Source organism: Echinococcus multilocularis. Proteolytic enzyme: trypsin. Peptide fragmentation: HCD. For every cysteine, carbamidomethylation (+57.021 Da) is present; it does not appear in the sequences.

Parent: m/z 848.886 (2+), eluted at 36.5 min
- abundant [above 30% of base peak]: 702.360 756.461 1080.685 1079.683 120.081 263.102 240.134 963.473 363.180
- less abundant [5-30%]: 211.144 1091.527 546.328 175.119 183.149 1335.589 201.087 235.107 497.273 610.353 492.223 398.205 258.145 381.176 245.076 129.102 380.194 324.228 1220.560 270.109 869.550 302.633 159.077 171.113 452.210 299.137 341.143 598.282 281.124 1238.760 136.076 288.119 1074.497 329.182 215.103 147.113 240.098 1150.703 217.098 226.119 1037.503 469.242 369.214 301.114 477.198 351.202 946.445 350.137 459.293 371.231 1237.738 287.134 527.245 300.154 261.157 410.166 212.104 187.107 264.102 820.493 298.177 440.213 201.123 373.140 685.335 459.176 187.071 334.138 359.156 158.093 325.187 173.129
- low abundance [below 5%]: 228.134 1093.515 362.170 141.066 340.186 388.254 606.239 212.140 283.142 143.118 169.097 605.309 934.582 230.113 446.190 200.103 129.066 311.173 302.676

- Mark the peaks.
  y1 +R at 175.119, y3 +GM at 363.180, y4 +E at 492.223, y5 +I at 605.309, y6 +P at 702.360, y8 +NF at 963.473, y9 +Q at 1091.527, y10 +E at 1220.560, y11 +D at 1335.589, b2 +FD at 263.102, b3 +V at 362.170, b4 +D at 477.198, b5 +E at 606.239, y1-NH3 at 158.093, y6-NH3 at 685.335, y8-NH3 at 946.445, y9-NH3 at 1074.497, a2 at 235.107, internal IEG at 300.154, internal PIE at 340.186, imm(F) at 120.081

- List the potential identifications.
  FDVDEQNFPIEGMR [very high]
Likely also present: GTVAESAPIIPISAQLK (2+), giving y1 at 147.113, b2 at 159.077, b3 at 258.145, b4 at 329.182, y3 at 388.254, y4 at 459.293, y5 at 546.328, y7 at 756.461, y8 at 869.550, y10 at 1079.683